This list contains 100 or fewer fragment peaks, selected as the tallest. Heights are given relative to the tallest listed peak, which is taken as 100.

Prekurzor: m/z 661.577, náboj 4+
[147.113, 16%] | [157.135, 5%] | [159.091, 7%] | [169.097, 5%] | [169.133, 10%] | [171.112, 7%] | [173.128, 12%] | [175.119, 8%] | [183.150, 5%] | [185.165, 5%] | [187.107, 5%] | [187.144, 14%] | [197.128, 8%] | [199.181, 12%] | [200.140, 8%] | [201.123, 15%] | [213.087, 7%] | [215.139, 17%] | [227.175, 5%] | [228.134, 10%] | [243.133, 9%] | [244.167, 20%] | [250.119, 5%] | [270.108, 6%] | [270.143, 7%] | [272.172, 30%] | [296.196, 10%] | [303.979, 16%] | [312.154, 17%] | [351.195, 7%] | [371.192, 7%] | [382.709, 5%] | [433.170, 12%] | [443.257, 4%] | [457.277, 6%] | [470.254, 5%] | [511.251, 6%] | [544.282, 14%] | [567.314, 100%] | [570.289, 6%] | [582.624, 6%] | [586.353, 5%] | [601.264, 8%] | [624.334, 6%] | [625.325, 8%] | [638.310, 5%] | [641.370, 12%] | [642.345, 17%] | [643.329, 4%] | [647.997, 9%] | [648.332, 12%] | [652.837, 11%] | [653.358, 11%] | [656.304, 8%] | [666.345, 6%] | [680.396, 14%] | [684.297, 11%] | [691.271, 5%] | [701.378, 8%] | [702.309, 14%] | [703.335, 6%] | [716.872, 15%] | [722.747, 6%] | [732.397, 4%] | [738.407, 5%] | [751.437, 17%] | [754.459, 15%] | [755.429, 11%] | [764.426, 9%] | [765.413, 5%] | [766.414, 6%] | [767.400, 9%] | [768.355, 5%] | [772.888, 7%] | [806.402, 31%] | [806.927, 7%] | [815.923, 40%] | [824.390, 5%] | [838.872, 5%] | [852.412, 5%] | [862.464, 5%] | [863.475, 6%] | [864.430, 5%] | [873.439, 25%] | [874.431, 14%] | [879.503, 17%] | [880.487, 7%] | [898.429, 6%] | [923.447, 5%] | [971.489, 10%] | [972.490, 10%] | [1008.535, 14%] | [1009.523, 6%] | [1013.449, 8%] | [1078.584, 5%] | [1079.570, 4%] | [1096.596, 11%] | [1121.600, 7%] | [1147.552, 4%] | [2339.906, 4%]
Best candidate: YGPDPATPVDPTTAIHLC[Carbamidomethyl]RGDVYK - 0.90
Modifications: carbamidomethylation on C18 | Monoisotopic mass: 2642.2799 Da | Bonds covered: 10 of 23 | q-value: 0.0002 | Protein match: Fatty acid synthase (FASN, A0ABI0NT64) | Position in protein: 984-1007 | Species: Bos taurus
Matched peaks: y1 (147.113), internal-GPD (270.108), internal-PAT (270.143), internal-PVD (312.154), internal-PTTA (371.192), b4 (433.170), y14 3+ (544.282), y15 3+ (582.624), b6 (601.264), y17 3+ (647.997), y17 3+ 13C (648.332), y11 2+ (666.345), b7-H2O (684.297), b7 (702.309), y12 2+ (716.872), y13 2+ (767.400), y14-H2O 2+ (806.927), y14 2+ (815.923), y15-H2O 2+ (864.430), y15 2+ (873.439), b9 (898.429), y17 2+ (971.489), b10 (1013.449), y9 (1147.552)
Probable second peptide in the scan: LSLEQALPPEPK [z=2] - b2 (201.123), y2 (244.167), y5 (567.314), b6 (642.345), y6 (680.396), y7 (751.437), b7 (755.429), y9 (1008.535)

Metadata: The sample was sourced from Bos taurus. Sample conditions: material: testes parenchyma. Enzymatic digestion was performed using trypsin. For these measurements the instrument was Q Exactive and fragmentation was done by HCD.